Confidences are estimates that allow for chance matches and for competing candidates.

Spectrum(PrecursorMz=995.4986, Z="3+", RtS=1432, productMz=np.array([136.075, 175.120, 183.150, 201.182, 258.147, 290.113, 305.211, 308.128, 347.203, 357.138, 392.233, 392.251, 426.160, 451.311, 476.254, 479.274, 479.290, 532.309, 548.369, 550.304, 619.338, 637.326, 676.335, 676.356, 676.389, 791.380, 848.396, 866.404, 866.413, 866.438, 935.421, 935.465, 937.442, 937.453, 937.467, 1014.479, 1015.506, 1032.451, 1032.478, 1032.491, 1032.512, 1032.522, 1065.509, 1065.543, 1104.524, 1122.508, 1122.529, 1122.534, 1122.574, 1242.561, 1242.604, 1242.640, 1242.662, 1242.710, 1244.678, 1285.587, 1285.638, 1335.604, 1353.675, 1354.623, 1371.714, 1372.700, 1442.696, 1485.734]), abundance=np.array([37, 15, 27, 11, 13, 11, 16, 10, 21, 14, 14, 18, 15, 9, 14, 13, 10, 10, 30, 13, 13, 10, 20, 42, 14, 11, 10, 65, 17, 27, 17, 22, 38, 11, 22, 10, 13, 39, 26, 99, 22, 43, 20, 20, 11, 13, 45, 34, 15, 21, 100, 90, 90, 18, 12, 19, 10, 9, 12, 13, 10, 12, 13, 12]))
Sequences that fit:
* [iTRAQ8plex]-SSASNDAQGYSLGAEPLPGSDSIEATR (prob. 99%)
Chemical formula: C117[13C]7H198N35[15N]O49; Mass error: +14.3 ppm; Intensity explained: 41%; Cleavages seen: 17 of 26; Precursor neutral mass: 2983.474 Da
Interpreted peaks: 136.075 imm Y | 175.120 y1 | 305.211 cleaved tag | 347.203 y3 | 357.138 PGSD internal | 392.251 b1 | 476.254 y4 | 479.274 b2 | 532.309 b3-H2O | 550.304 b3 | 619.338 b4-H2O | 676.356 y6 | 791.380 y7 | 848.396 b6-H2O | 866.413 b6 | 937.453 b7 | 1014.479 y10-H2O | 1015.506 y20-H2O²⁺ | 1032.491 y10 | 1065.509 b8 | 1104.524 b9-H2O | 1122.534 b9 | 1242.640 y12 | 1285.587 b10 | 1353.675 y13-H2O | 1354.623 b11-H2O | 1442.696 y14 | 1485.734 b12

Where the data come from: Source species: Arachis hypogaea. Sample conditions: run type: fraction series; material: shell; extract: high-pH reversed-phase peptide fraction; itraq channels: mixed treatment conditions. Protease used: trypsin. The instrument in this experiment was TripleTOF 5600.